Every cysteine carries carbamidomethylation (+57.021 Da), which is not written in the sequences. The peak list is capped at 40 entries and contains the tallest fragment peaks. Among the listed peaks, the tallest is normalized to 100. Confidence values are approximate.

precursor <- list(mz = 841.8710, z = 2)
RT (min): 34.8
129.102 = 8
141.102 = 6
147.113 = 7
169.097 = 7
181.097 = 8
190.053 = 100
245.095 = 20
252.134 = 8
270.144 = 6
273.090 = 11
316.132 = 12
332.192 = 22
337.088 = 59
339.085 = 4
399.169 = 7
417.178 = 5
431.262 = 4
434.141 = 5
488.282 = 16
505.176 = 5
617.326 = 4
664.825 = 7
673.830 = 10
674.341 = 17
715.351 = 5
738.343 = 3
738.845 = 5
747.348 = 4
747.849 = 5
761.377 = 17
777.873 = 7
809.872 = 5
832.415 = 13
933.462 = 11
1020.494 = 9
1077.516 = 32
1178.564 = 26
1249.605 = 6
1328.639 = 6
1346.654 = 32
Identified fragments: y1 147.11, y3 332.19, y4 431.26, y5 488.28, y6 617.33, y7 674.34, y8 761.38, y9 832.42, y10 933.46, y11 1020.49, y12 1077.52, y13 1178.56, y14 1249.61, y15 1346.65, y15++ 673.83, y16++ 747.35, b1 190.05, b2 337.09, b3 434.14, b4 505.18, y1-H2O 129.10, y15-H2O 1328.64, y15-H2O++ 664.83, y16-CH4SO++ 715.35, y16-H2O++ 738.34, b2-CH4SO 273.09, precursor-CH4SO++ 809.87, int(PA-CO) 141.10, int(PA) 169.10, int(M[Oxidation]P) 245.10, int(PAT-H2O) 252.13, int(PAT) 270.14, int(M[Oxidation]PA) 316.13, int(M[Oxidation]PAT) 417.18, y16-H2O++ isotope 738.85, y16++ isotope 747.85
Hits: {"[Acetyl]-M[Oxidation]M[Oxidation]PATGSTASGEGVGQK": "high, 99%"}
Mods: acetylation on the N-terminus, oxidation on M1 and oxidation on M2
Molecular formula: C66H111N19O28S2
Calculated monoisotopic mass: 1681.7287 Da
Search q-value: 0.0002
Protein match: Uncharacterized protein (D9Q98_005815, A0A9D4TWF4)
Position in protein: 1-17
Species: Chlorella vulgaris
Precursor neutral mass: 1681.727 Da
Order taken from the database: G15-Q16

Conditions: The biological source of the sample is Chlorella vulgaris. Experimental condition: material: whole cells; treatment: spark discharge; extract: pellet; time: directly processed. Enzyme: trypsin. Mass spectrometer Q Exactive, fragmentation HCD.